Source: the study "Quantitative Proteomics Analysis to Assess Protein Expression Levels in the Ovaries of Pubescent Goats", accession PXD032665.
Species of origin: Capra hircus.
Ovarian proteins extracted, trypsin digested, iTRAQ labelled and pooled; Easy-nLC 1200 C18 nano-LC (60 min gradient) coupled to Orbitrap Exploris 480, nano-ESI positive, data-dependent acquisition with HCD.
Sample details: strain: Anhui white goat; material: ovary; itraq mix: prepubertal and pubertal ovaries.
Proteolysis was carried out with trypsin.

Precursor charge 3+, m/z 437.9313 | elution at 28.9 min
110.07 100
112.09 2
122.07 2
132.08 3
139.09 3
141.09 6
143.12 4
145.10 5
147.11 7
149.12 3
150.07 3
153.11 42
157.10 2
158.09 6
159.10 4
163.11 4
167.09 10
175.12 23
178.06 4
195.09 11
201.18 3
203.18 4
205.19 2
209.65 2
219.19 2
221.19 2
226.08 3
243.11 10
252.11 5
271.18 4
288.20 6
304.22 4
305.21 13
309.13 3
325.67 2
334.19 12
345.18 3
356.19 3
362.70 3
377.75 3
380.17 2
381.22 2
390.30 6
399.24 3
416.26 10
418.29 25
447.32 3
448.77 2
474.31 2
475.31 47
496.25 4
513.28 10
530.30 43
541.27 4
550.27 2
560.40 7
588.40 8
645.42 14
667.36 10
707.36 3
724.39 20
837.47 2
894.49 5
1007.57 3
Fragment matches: 175.12: y1 | 288.20: y2 | 416.26: y3 | 530.30: y4 | 667.36: y5 | 334.19: y5++ | 724.39: y6 | 362.70: y6++ | 837.47: y7 | 894.49: y8 | 418.29: b1 | 475.31: b2 | 588.40: b3 | 645.42: b4 | 448.77: b6++ | 158.09: y1-NH3 | 271.18: y2-NH3 | 399.24: y3-NH3 | 513.28: y4-NH3 | 325.67: y5-NH3++ | 707.36: y6-NH3 | 390.30: a1 | 447.32: a2 | 560.40: a3 | 167.09: int. GH-CO | 195.09: int. GH | 243.11: int. NQ | 252.11: int. HN | 309.13: int. GHN | 356.19: int. NQI | 380.17: int. HNQ | 110.07: imm H | 112.09: imm R-NH3
Candidate: [iTRAQ8plex]-LGLGHNQIR [99%]
PTMs: an iTRAQ 8-plex tag on the N-terminus | Error: -0.4 ppm | Explained intensity: 73% | Protein match: Biglycan (BGN, A0A452DTM3) | Neutral mass: 1310.772 Da | Order not fixed by the main ion series: none